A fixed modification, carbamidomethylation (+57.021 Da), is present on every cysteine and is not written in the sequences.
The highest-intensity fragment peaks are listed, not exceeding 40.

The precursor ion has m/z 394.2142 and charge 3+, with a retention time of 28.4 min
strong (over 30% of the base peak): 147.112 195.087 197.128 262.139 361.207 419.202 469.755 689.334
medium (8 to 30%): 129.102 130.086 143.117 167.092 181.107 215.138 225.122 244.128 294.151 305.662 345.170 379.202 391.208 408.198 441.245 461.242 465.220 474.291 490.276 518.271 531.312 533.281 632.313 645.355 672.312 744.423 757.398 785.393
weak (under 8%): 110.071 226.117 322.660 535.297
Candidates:
1. ELGHVNGLVDK	high
Elemental formula: C51H85N15O17; Monoisotopic mass: 1179.6248 Da; Order taken from the database: E1-L2
Annotated peaks:
| m/z | ion |
|---|---|
| 147.112 | y1 |
| 262.139 | y2 |
| 361.207 | y3 |
| 181.107 | y3^2+ |
| 474.291 | y4 |
| 531.312 | y5 |
| 645.355 | y6 |
| 744.423 | y7 |
| 441.245 | y8^2+ |
| 469.755 | y9^2+ |
| 129.102 | y1-18 |
| 130.086 | y1-17 |
| 244.128 | y2-18 |
| 461.242 | y9-17^2+ |
| 225.122 | b2-18 |
| 419.202 | b4-18 |
| 518.271 | b5-18 |
| 632.313 | b6-18 |
| 689.334 | b7-18 |
| 345.170 | b7-18^2+ |
| 215.138 | a2 |
| 167.092 | GH-28 internal |
| 195.087 | GH internal |
| 408.198 | GHVN internal |
| 110.071 | imm H |

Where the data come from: Sample conditions: run type: standard. Fragmentation | HCD. The sample consists of synthetic peptides.